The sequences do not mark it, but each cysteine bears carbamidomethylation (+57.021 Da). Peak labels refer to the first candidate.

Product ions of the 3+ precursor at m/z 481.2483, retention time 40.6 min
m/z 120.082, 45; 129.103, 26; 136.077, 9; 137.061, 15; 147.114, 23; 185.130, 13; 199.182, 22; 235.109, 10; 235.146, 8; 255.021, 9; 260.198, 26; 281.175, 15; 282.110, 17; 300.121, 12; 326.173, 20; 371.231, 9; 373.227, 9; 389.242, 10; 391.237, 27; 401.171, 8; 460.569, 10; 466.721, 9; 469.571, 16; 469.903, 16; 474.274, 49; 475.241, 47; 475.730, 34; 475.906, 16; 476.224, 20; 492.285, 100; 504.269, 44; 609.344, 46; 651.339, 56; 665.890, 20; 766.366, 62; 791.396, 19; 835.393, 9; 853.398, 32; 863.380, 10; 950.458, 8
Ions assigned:
120.082 imm F
129.103 y1-H2O
136.077 imm Y
147.114 y1
260.198 y2
282.110 internal PSD-H2O
300.121 internal PSD
326.173 y5++
371.231 y3-H2O
373.227 b3-H2O
389.242 y3
391.237 b3
401.171 internal TPSD
466.721 y8-H2O++
474.274 b4-H2O
475.241 parent-H2O+++
475.730 y8++
492.285 b4
504.269 y4
651.339 y5
766.366 y6
791.396 b7
835.393 y7-H2O
853.398 y7
950.458 y8
Likeliest peptide: KYVTPSDFDQ[+0.9840]LK, probability 0.99
Mods: deamidation on Q10
Molecular formula: C66H100N14O22
Monoisotopic mass: 1440.7137 Da
Matched intensity: 74%
Backbone bonds with an ion: 9 of 11
Protein: EF-hand domain-containing protein 1 (EFHC1, Q5JVL4)
Species: Homo sapiens
Precursor neutral mass: 1440.723 Da
Residues the ladder does not order: K1-V3

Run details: Origin (species): Homo sapiens. Digest: trypsin. Fragmentation | HCD.